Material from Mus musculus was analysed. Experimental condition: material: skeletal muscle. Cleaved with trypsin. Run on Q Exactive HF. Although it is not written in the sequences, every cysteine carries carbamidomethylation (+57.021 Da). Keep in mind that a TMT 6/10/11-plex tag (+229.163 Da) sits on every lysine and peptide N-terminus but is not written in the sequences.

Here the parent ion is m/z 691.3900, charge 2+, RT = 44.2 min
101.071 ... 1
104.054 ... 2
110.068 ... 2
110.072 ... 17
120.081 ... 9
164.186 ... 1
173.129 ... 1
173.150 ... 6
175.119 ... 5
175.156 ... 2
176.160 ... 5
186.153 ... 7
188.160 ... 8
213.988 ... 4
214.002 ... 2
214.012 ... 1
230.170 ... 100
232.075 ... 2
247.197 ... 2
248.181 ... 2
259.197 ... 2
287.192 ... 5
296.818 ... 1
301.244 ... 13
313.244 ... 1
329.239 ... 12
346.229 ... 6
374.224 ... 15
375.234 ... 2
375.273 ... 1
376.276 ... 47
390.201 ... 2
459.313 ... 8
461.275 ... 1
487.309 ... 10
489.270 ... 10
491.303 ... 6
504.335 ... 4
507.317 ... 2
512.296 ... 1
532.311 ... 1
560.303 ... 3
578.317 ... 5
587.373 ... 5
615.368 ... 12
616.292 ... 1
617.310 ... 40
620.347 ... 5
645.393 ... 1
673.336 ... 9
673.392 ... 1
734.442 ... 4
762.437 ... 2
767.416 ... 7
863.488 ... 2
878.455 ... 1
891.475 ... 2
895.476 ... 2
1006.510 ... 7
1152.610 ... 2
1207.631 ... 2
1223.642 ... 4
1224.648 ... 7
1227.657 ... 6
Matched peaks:
- Imm-Q, 101.071
- Imm-F, 120.081
- tag ion, 230.170
- a1, 259.197
- b1, 287.192
- a2, 346.229
- b2, 374.224
- y1, 376.276
- a3, 459.313
- b3, 487.309
- y2, 491.303
- a4, 587.373
- b4, 615.368
- y3, 620.347
- a5, 734.442
- b5, 762.437
- y4, 767.416
- a6, 863.488
- y5-NH3, 878.455
- b6, 891.475
- y5, 895.476
- b7, 1006.510
Shortlist:
- GSLQFEDK - confident, 99%
Mods: only the fixed ones
Calculated mass: 1380.7655 Da
Precursor error: -0.0 ppm
Bonds covered: 7 of 7
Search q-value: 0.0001
Taxon: Mus musculus